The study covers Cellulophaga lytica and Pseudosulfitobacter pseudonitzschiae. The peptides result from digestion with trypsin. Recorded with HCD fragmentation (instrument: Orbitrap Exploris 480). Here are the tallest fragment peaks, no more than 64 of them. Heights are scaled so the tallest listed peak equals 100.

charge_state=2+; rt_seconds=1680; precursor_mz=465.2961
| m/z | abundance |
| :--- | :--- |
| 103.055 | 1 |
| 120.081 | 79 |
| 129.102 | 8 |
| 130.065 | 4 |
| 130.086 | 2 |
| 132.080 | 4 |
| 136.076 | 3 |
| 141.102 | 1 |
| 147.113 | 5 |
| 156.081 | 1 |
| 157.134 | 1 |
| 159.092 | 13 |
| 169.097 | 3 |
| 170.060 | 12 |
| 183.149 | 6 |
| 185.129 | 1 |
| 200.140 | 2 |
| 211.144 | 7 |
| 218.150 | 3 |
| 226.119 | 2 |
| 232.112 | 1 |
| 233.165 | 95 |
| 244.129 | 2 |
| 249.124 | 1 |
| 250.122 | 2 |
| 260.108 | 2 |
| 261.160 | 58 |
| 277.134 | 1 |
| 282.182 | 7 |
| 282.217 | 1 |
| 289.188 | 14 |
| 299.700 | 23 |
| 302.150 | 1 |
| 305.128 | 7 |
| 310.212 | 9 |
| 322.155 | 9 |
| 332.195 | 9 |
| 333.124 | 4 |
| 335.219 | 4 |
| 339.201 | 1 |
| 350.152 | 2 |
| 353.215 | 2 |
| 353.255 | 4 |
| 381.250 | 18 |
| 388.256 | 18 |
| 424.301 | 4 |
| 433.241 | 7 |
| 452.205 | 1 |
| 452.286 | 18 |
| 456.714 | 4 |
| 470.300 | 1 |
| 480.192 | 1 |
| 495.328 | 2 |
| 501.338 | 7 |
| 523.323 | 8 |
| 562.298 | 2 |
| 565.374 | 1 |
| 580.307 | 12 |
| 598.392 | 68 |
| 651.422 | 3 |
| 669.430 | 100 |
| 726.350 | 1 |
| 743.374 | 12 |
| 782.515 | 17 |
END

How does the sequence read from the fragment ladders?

For the precursor at m/z 465.2961 in charge state 2+, the neutral mass is 928.578 Da.

The y ladder begins at 19.018 (water plus a proton) and is read from the C-terminus:
y1 147.113: +128.095 = K
y2 218.150: +71.037 = A
y3 289.188: +71.038 = A
y4 388.256: +99.068 = V
y5 501.338: +113.082 = L/I
y6 598.392: +97.054 = P
y7 669.430: +71.038 = A
y8 782.515: +113.085 = L/I
Subtracting the last y ion from MH+: 147.07 = F

b-ion ladder, read starting at the N-terminus, from a single proton (1.007):
b2 261.160: +260.153 = a gap that may be F + L/I (this step gives no order)
b3 332.195: +71.035 = A

The assignment is FLAPIVAAK, and calculation gives its mass as 928.575 Da. Caveat: nothing in these steps tells L from I.

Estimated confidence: almost certain, 99%
Peaks accounted for: 120.081 is imm. F, 129.102 is y1-H2O, 130.086 is y1-NH3, 141.102 is int(AP-CO), 147.113 is y1, 157.134 is int(LA-CO), 169.097 is int(AP), 183.149 is int(PI-CO), 185.129 is int(LA), 200.140 is y2-H2O, 211.144 is int(PI), 218.150 is y2, 233.165 is a2, 261.160 is b2, 282.182 is int(LAP), 289.188 is y3, 299.700 is y6^2, 310.212 is int(PIV), 332.195 is b3, 335.219 is y7^2, 381.250 is int(APIV), 388.256 is y4, 452.286 is int(PIVAA), 501.338 is y5, 598.392 is y6, 669.430 is y7, 782.515 is y8